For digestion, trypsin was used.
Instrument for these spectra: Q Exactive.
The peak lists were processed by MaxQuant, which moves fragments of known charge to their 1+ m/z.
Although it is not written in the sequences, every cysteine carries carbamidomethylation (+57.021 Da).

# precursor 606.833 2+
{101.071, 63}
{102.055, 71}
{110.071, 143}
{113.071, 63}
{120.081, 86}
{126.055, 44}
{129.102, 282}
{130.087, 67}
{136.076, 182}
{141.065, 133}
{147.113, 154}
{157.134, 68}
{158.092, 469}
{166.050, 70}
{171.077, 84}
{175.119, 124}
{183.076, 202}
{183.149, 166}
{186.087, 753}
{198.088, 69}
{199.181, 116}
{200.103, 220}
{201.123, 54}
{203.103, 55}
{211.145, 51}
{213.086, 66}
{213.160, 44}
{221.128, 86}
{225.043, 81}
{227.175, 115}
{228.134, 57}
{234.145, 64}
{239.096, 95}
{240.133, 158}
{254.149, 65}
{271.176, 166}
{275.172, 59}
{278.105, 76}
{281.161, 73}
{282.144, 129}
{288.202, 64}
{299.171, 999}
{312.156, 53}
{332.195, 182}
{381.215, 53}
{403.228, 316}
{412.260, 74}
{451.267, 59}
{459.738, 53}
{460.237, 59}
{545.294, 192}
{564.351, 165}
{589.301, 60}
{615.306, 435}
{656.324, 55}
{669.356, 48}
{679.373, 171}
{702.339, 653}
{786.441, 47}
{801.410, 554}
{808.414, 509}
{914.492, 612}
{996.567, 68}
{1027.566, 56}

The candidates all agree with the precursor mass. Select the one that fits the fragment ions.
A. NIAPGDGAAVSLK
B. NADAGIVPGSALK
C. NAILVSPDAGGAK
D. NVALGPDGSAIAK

Chosen: C (NAILVSPDAGGAK).

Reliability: 0.99
Labelled peaks: y1-H2O 129.102; y1-NH3 130.087; y1 147.113; a2 158.092; b2 186.087; int IL-CO 199.181; y2-NH3 201.123; int PD 213.086; int LV 213.160; int IL 227.175; a3 271.176; y3 275.172; b3-H2O 281.161; b3-NH3 282.144; b3 299.171; y4 332.195; y5 403.228; b4 412.260; y7 615.306; y8 702.339; y9 801.410; y10 914.492; y11 1027.566